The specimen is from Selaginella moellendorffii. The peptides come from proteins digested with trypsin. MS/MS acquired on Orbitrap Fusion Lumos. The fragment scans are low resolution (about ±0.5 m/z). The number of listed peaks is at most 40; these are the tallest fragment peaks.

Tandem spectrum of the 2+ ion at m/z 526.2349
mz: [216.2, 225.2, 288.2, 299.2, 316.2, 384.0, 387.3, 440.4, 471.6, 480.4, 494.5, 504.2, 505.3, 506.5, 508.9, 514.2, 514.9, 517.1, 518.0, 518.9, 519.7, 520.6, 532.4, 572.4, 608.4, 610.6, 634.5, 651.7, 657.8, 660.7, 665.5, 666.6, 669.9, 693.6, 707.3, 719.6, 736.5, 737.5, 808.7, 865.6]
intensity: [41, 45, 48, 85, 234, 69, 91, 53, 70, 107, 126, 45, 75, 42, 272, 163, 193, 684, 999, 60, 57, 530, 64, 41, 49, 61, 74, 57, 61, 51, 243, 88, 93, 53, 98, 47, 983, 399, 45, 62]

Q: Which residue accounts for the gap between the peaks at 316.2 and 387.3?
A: Peak-to-peak difference 71.1; matches alanine (A), residue mass 71.0.

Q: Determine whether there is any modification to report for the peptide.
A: Yes, it is modified: oxidation on M7.

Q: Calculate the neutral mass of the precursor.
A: Multiplying (m/z − 1.00728) by 2 gives a neutral mass of 1050.455 Da.

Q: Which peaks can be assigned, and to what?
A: 480.4 y4; 608.4 y5 +Q; 665.5 y6 +G; 736.5 y7 +A; 865.6 y8 +E; 316.2 b2 +WE; 387.3 b3 +A; 572.4 b5 +GQ; 299.2 b2-NH3; 288.2 a2; 517.1 precursor-H2O²⁺; 666.6 y6+i; 737.5 y7+i

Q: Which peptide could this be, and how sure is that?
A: WEAGQTM[Oxidation]GR (very high, 99%)

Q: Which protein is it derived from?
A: Peptidase M1 leukotriene A4 hydrolase/aminopeptidase C-terminal domain-containing protein (SELMODRAFT_439355, D8R3U3), residues 900 to 908 (shared; other genes: 4).

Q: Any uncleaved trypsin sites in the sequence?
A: No missed cleavages.

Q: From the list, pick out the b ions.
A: b2, b3 and b5.